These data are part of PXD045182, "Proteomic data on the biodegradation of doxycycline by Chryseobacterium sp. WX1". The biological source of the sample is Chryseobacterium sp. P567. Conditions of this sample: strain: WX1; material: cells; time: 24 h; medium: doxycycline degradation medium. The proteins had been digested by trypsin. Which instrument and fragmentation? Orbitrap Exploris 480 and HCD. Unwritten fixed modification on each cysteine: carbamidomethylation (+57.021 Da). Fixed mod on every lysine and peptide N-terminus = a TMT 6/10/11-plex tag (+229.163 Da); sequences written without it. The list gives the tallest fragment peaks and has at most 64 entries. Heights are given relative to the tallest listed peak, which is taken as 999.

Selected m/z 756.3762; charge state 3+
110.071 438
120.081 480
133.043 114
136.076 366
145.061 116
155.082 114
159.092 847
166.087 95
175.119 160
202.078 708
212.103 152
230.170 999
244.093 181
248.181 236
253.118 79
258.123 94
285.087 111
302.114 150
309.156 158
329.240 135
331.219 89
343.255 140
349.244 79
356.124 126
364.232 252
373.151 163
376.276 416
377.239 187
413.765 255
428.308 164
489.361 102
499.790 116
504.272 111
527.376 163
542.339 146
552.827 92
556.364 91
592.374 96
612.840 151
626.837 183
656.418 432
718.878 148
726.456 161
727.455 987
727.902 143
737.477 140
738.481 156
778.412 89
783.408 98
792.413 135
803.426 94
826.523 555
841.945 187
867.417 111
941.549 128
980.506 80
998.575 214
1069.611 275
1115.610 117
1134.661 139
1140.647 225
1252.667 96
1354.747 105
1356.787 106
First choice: LVNLGCATGHPSFVMSNSF
Assignment confidence: 0.90
Runners-up: none
Mods: only the fixed ones
Elemental formula: C97[13C]4H156N25[15N]O29S2
Calculated mass: 2266.1077 Da
Share of listed intensity explained: 25%
Bonds covered: 9 of 18
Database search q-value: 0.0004
Neutral mass: 2266.107 Da
Peptide ends: one end was not made by the enzyme
Order taken from the database: V2-N3, L4-G9, P11-S12, M15-N17
Assignments:
m/z 110.07: immonium H
m/z 120.08: immonium F
m/z 133.04: immonium C(cam)
m/z 166.09: y1
m/z 230.17: cleaved tag
m/z 253.12: y2
m/z 343.26: b1
m/z 556.36: b3
m/z 626.84: b10++
m/z 718.88: b12++
m/z 783.41: b13-H2O++
m/z 792.41: b13++
m/z 841.95: b14++
m/z 1115.61: b9
m/z 1252.67: b10